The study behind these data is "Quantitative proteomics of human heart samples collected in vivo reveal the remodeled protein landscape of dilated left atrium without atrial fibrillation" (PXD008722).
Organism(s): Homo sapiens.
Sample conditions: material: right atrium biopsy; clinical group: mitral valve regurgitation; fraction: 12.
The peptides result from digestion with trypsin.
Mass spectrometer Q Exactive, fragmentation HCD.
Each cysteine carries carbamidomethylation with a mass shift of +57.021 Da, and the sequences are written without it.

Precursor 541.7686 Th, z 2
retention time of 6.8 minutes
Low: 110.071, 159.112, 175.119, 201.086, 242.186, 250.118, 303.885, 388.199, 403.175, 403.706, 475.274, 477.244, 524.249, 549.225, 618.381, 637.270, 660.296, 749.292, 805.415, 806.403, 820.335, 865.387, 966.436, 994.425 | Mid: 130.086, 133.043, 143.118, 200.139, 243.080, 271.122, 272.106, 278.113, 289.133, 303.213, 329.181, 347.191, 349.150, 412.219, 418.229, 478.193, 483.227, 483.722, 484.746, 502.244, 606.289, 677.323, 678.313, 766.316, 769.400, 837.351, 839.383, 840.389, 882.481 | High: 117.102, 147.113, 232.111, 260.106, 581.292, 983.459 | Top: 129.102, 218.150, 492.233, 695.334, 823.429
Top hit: VCKNYAEAK (very strong, 99%)
Mods: only the fixed ones
Share of listed intensity explained: 79%
Bond coverage: 8 of 8
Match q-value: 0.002
Protein: Albumin (ALB, P02768)
Residues: 339-347
Organism: Homo sapiens
Measured neutral mass: 1081.523 Da
Cleavage: one end was not made by the enzyme
Residues the ladder does not order: none
Annotated peaks: 129.102 -> y1-H2O, 130.086 -> y1-NH3, 133.043 -> imm. C(cam), 147.113 -> y1, 200.139 -> y2-H2O, 201.086 -> internal-AE, 218.150 -> y2, 232.111 -> a2, 250.118 -> internal-NY-CO, 260.106 -> b2, 278.113 -> internal-NY, 289.133 -> internal-CK, 329.181 -> y3-H2O, 347.191 -> y3, 349.150 -> internal-NYA, 388.199 -> b3, 403.175 -> internal-CKN, 403.706 -> y7-NH3++, 412.219 -> y7++, 418.229 -> y4, 477.244 -> internal-KNYA, 478.193 -> internal-NYAE, 483.227 -> y8-H2O++, 483.722 -> y8-NH3++, 492.233 -> y8++, 502.244 -> b4, 581.292 -> y5, 677.323 -> y6-H2O, 678.313 -> y6-NH3, 695.334 -> y6, 805.415 -> y7-H2O, 806.403 -> y7-NH3, 823.429 -> y7, 865.387 -> b7, 966.436 -> y8-NH3, 983.459 -> y8